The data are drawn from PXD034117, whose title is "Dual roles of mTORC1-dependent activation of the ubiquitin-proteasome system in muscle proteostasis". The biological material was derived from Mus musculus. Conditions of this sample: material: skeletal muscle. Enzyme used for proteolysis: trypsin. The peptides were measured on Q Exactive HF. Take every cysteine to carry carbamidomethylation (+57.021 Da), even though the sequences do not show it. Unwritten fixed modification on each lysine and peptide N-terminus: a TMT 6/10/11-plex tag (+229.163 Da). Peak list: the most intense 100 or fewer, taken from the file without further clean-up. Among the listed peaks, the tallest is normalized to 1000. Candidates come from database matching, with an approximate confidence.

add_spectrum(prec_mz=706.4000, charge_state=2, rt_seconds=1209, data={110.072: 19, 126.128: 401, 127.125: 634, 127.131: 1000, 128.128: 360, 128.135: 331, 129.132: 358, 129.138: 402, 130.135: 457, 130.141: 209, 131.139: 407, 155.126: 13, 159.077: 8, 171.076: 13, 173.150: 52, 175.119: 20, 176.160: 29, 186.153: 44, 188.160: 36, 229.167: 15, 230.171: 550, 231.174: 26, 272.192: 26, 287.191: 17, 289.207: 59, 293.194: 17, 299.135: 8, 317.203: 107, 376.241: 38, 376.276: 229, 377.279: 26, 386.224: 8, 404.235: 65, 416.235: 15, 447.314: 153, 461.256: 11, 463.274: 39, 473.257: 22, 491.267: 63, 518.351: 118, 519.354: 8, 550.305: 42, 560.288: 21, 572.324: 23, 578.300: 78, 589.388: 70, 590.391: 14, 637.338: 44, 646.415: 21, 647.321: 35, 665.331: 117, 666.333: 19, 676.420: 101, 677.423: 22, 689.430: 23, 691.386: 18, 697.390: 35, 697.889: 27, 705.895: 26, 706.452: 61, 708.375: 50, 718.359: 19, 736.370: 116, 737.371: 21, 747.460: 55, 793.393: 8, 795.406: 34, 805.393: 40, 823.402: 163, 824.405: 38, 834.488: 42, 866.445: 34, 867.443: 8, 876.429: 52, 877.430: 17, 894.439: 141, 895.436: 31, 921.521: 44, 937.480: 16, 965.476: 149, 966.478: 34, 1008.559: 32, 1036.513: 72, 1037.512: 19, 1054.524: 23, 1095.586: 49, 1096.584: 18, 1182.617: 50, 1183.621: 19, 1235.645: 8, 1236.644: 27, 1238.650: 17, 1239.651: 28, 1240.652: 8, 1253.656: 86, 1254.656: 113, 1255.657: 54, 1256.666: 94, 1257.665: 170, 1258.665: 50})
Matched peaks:
y1 +K: 376.276
y2 +A: 447.314
y3 +A: 518.351
y4 +A: 589.388
y5 +S: 676.420
y6 +A: 747.460
y7 +S: 834.488
y8 +S: 921.521
y9 +S: 1008.559
y10 +S: 1095.586
b1 +S: 317.203
b2 +S: 404.235
b3 +S: 491.267
b4 +S: 578.300
b5 +S: 665.331
b6 +A: 736.370
b7 +S: 823.402
b8 +A: 894.439
b9 +A: 965.476
b10 +A: 1036.513
b2-H2O: 386.224
b3-H2O: 473.257
b4-H2O: 560.288
b5-H2O: 647.321
b6-H2O: 718.359
b7-H2O: 805.393
b8-H2O: 876.429
a1: 289.207
a2: 376.241
a3: 463.274
a4: 550.305
a5: 637.338
a6: 708.375
a7: 795.406
a8: 866.445
a9: 937.480
prec-H2O²⁺: 697.390
int(SA): 159.077
tag ion: 230.171
tag reporter: 126.128
tag reporter: 127.125
tag reporter: 127.131
tag reporter: 128.128
tag reporter: 128.135
tag reporter: 129.132
tag reporter: 129.138
tag reporter: 130.135
tag reporter: 130.141
tag reporter: 131.139
tag ion M+1: 231.174
y1 M+1: 377.279
y3 M+1: 519.354
y4 M+1: 590.391
b5 M+1: 666.333
y5 M+1: 677.423
prec-H2O²⁺ M+1: 697.889
b6 M+1: 737.371
b7 M+1: 824.405
a8 M+1: 867.443
b8-H2O M+1: 877.430
b8 M+1: 895.436
b9 M+1: 966.478
b10 M+1: 1037.512
y10 M+1: 1096.584
Match: SSSSSASAAAK (prob. 99%)
Matched intensity: 86%
Bonds covered: 10 of 10
Source protein: Hydroxyacyl-coenzyme A dehydrogenase, mitochondrial (Hadh, Q61425)
Species: Mus musculus
Precursor neutral mass: 1410.785 Da
Specificity: one end was not made by the enzyme
Order not shown by the fragments: none